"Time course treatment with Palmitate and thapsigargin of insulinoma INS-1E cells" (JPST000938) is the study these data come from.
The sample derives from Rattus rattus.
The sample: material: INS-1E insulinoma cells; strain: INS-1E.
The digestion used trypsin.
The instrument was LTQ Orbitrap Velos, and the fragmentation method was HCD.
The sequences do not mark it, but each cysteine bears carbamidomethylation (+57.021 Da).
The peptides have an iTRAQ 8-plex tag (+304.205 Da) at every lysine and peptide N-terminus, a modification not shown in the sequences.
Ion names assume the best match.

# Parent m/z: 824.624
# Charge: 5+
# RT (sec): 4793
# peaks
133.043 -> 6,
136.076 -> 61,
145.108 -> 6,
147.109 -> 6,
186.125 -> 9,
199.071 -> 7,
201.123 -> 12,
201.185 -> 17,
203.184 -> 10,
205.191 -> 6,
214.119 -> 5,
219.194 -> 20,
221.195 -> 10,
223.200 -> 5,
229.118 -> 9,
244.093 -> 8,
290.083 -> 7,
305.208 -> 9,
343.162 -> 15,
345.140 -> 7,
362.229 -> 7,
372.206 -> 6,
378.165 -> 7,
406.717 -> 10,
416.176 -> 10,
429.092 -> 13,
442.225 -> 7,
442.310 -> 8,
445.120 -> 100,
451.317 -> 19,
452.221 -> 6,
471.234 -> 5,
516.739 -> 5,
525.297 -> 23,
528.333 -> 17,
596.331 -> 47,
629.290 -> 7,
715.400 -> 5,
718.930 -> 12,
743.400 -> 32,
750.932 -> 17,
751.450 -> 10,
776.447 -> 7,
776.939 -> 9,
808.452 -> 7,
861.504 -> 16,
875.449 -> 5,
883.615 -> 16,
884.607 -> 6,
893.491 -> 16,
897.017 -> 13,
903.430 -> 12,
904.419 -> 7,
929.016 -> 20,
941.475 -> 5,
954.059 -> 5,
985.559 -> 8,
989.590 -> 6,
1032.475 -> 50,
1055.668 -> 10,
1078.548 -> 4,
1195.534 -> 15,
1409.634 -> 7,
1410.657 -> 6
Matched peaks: imm(C(cam)) = 133.043; imm(Y) = 136.076; tag ion = 305.208; internal-DIN = 343.162; internal-TDQ = 345.140; b1 = 362.229; internal-YVD = 378.165; internal-TDQA = 416.176; internal-VDIN = 442.225; y2^2 = 442.310; y1 = 451.317; b2 = 525.297; y4^2 = 528.333; b3 = 596.331; a4 = 715.400; y8-CH4SO^2 = 718.930; b4 = 743.400; y8^2 = 750.932; y2 = 883.615; y2+i = 884.607; b5 = 903.430; b5+i = 904.419; b6 = 1032.475; y4 = 1055.668; b7 = 1195.534; b9 = 1409.634; b9+i = 1410.657
Call: GYAFCEYVDINVTDQAIAGLNGM[+15.9949]QLGDKK (prob. 90%)
Modifications: oxidation on M23 | Calculated monoisotopic mass: 4118.1221 Da | Matched intensity: 51% | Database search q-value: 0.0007 | Protein: Splicing factor U2AF subunit (U2af2, F2Z3T9) | Precursor neutral mass: 4118.084 Da | Residues whose order the peaks leave open: V8-D9, I10-N21, G22-L25, G26-D27